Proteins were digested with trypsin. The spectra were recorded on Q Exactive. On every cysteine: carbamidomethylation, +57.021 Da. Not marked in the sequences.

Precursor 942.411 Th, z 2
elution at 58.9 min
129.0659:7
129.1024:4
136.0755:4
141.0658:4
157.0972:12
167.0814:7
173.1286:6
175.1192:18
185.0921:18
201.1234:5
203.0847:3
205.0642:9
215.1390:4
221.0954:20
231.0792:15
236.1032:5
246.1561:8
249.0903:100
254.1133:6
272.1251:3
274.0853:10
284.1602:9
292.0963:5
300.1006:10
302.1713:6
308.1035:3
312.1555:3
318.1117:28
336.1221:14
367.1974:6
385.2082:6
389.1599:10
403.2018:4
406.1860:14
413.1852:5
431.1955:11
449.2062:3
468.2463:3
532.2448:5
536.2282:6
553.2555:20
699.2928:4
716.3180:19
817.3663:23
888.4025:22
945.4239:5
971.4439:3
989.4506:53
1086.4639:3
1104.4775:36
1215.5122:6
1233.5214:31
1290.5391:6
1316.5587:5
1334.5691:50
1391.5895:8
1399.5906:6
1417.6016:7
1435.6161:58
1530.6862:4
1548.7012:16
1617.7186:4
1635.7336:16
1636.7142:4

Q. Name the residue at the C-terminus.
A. R (arginine).

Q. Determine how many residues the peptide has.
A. It contains 16 residues.

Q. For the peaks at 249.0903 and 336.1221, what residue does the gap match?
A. The spacing comes out at 87.0318. That corresponds to serine (S), residue mass 87.0320.

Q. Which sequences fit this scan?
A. M(+15.99)TSLTTEDTATYFCAR - confident, 99%

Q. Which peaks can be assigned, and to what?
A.
* 136.0755 = imm Y
* 173.1286 = int(SL-28)
* 175.1192 = y1
* 185.0921 = b2-64
* 201.1234 = int(SL)
* 215.1390 = int(LT)
* 221.0954 = a2
* 231.0792 = b2-18
* 246.1561 = y2
* 249.0903 = b2
* 272.1251 = b3-64
* 284.1602 = int(TSL-18)
* 302.1713 = int(TSL)
* 318.1117 = b3-18
* 336.1221 = b3
* 385.2082 = b4-64
* 389.1599 = y3-17
* 406.1860 = y3
* 431.1955 = b4-18
* 449.2062 = b4
* 532.2448 = b5-18
* 536.2282 = y4-17
* 553.2555 = y4
* 699.2928 = y5-17
* 716.3180 = y5
* 817.3663 = y6
* 888.4025 = y7
* 971.4439 = y8-18
* 989.4506 = y8
* 1086.4639 = y9-18
* 1104.4775 = y9
* 1215.5122 = y10-18
* 1233.5214 = y10
* 1316.5587 = y11-18
* 1334.5691 = y11
* 1417.6016 = y12-18
* 1435.6161 = y12
* 1530.6862 = y13-18
* 1548.7012 = y13
* 1617.7186 = y14-18
* 1635.7336 = y14

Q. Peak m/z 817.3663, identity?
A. The peak at m/z 817.3663 is the ion y6, which here means the last 6 residues (TYFCAR), charge 1+.

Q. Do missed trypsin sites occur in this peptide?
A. The peptide contains none.